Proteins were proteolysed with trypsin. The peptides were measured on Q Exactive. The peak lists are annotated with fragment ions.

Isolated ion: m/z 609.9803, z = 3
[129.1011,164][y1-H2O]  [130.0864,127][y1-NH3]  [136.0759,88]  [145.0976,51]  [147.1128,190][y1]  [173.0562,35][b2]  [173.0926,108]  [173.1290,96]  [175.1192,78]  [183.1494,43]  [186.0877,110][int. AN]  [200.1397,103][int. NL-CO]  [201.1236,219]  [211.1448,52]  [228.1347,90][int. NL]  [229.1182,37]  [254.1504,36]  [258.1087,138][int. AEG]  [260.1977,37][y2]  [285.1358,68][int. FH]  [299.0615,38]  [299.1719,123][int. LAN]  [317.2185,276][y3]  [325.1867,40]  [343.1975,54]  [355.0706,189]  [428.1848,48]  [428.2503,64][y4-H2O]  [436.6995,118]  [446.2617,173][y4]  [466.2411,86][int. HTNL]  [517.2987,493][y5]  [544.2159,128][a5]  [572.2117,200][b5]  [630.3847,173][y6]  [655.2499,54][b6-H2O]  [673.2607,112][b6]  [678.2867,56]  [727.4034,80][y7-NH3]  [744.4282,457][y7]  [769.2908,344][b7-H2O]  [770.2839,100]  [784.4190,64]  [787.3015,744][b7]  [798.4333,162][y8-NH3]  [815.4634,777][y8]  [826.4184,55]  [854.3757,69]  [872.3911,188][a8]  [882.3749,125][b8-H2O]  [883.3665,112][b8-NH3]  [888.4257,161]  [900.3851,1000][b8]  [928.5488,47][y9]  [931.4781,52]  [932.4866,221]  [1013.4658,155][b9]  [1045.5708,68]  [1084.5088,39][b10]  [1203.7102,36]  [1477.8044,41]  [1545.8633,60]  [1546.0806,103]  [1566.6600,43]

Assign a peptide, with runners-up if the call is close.
DGDFHTNLLANLAEGLK [0.99]

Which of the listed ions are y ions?
y1, y2, y3, y4, y5, y6, y7, y8 and y9.

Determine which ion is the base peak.
The identity of the m/z 900.3851 peak is b8: the first 8 residues (DGDFHTNL), charge 1+.

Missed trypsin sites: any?
None.